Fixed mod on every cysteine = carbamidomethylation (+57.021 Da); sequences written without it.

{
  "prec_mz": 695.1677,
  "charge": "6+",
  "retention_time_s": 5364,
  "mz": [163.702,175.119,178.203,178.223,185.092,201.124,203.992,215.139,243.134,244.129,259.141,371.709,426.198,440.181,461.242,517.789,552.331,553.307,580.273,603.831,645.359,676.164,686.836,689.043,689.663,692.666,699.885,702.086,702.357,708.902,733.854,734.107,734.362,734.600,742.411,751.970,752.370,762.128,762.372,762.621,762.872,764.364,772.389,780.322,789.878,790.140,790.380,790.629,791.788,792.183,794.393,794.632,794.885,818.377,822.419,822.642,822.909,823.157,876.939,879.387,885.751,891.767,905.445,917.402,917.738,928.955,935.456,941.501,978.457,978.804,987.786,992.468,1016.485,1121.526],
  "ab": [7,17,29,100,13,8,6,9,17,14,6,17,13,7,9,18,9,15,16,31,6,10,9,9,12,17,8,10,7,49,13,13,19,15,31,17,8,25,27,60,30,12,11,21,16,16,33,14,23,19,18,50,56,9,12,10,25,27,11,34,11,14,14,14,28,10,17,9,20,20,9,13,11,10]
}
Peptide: DPTVHDDVLELEMDELNRHECMAPLTALVK[GG]HMHR - probable
Modified residues: a diglycine remnant of ubiquitin on K30 | Elemental formula: C175H281N53O57S4 | Error: +0.6 ppm | Matched intensity: 26% | Backbone bonds with an ion: 14 of 33 | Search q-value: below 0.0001 | Residues whose order the peaks leave open: D1-D7, L11-L16, R18-A23, P24-L25, H31-H33
Identified fragments: 175.119 (y1), 185.092 (a2), 426.198 (y3-NH3), 461.242 (y6 2+), 517.789 (y7 2+), 553.307 (y8 2+), 580.273 (y4), 603.831 (y9 2+), 699.885 (y11-H2O 2+), 708.902 (y11 2+), 734.362 (y17 3+), 772.389 (y18 3+), 780.322 (b7), 822.419 (y5), 879.387 (b8), 917.402 (b23 3+), 917.738 (b23 3+ isotope), 992.468 (b9), 1121.526 (b10)

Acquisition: Species of origin: Homo sapiens. Proteolysis was carried out with trypsin. Instrument: Orbitrap Fusion Lumos, HCD.